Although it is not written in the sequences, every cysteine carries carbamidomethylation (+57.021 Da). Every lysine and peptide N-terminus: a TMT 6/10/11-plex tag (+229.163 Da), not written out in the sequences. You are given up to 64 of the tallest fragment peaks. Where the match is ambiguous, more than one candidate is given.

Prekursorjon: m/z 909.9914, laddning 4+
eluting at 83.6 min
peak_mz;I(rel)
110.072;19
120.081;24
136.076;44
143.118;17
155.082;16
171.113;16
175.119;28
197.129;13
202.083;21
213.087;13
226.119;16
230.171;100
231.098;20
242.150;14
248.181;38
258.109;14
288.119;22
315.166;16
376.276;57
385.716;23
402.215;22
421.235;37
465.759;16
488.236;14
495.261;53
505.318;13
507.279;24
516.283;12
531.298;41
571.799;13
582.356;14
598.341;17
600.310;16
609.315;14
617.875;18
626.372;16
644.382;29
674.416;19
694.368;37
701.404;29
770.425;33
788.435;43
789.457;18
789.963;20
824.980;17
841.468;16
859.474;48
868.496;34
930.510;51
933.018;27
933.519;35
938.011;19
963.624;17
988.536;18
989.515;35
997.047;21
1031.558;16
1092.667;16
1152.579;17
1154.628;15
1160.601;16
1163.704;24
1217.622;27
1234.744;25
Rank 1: ATELGSAATEGLSNLQESATELAAETKEK
Confidence in the match: 99%
Other candidates: none found
Modified residues: only the fixed ones
Molecular formula: C146[13C]12H265N36[15N]3O57
Calculated monoisotopic mass: 3635.9350 Da
Bond coverage: 21 of 28
Measured neutral mass: 3635.936 Da
Fragment ions:
* 230.17 = tag ion
* 376.28 = y1
* 930.51 = b8
* 859.47 = b7
* 788.44 = b6
* 531.30 = b3
* 933.52 = y13++ isotope
* 868.50 = y12++
* 770.43 = b6-H2O
* 644.38 = b4
* 701.40 = b5
* 1217.62 = b11
* 933.02 = y13++
* 1234.74 = y7
* 1163.70 = y6
* 288.12 = int TEG
* 202.08 = int SN
* 997.05 = y14++
* 789.96 = y10++ isotope
* 231.10 = int TE
* 674.42 = y8++
* 789.46 = y10++
* 988.54 = y14-NH3++
* 617.88 = y7++
* 143.12 = int LG-CO
* 963.62 = y4
* 824.98 = y11++
* 1031.56 = b9
* 171.11 = int LG
* 315.17 = int LSN
* 626.37 = b4-H2O
* 841.47 = b7-H2O
* 1160.60 = b10
* 1092.67 = y5
* 582.36 = y6++
* 258.11 = int QE
* 242.15 = int LQ
* 505.32 = y2
* 213.09 = int TE-H2O

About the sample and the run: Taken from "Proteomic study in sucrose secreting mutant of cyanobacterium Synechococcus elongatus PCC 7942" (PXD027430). The sample material stems from Synechococcus elongatus PCC 7942 = FACHB-805. Experimental condition: strain: PCC 7942. The protein sample was treated with trypsin for digestion. MS instrument: Q Exactive HF.